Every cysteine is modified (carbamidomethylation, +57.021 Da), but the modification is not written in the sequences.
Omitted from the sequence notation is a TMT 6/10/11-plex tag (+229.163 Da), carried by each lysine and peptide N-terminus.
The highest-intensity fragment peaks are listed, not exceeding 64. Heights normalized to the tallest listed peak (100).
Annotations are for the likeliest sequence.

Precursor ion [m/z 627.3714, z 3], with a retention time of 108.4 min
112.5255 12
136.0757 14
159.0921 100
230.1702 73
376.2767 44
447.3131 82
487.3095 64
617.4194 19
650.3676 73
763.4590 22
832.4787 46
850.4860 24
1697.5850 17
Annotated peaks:
mz,ion
376.2767,y1+
447.3131,y2+
617.4194,y4+
487.3095,b3+
650.3676,b4+
763.4590,b5+
850.4860,b6+
832.4787,b6-H2O+
136.0757,immonium Y
159.0921,immonium W
230.1702,cleaved tag
Sequence: VSAYISWINGIAK 0.99
Modifications: only the fixed ones
Precursor mass error: -2.6 ppm
Backbone bonds with an ion: 7 of 12
Organism: Danio rerio
Residues the ladder does not order: V1-A3, W7-N9, G10-I11

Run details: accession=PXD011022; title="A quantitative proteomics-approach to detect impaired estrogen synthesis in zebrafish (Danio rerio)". The sample analysed here came from Danio rerio. Recorded for this sample: material: testis; time: 21 days exposure. Protease: trypsin. Note that the instrument was Q Exactive.